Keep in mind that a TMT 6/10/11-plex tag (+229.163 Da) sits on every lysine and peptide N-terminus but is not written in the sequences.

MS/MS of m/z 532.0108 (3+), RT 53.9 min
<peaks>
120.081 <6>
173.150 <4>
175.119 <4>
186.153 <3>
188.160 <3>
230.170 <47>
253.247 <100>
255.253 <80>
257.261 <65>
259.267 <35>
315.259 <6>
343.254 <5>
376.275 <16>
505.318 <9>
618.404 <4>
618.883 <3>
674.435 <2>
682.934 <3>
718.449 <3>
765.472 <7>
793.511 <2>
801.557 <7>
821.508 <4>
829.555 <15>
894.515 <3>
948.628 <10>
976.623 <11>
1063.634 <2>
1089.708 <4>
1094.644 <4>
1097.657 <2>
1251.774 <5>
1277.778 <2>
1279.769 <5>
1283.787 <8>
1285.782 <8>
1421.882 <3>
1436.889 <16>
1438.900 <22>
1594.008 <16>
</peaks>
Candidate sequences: {"LKEFIEK": "secure"}
Modifications: only the fixed ones
Precursor mass error: -0.3 ppm
Bonds covered: 6 of 6
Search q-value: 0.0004
Order not shown by the fragments: none
Peak identities: 230.170: cleaved tag | 376.275: y1 | 829.555: b3 | 976.623: b4 | 948.628: a4 | 505.318: y2 | 801.557: a3 | 765.472: y4 | 120.081: imm(F) | 315.259: a1 | 1251.774: y6 | 343.254: b1 | 618.404: y3 | 1089.708: b5 | 894.515: y5

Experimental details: Sample origin: Lathyrus oleraceus subsp. oleraceus. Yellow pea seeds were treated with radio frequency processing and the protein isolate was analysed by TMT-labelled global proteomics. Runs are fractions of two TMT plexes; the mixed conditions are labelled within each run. Sample conditions: material: seed protein isolate. For digestion, trypsin was used. For these measurements the instrument was Q Exactive.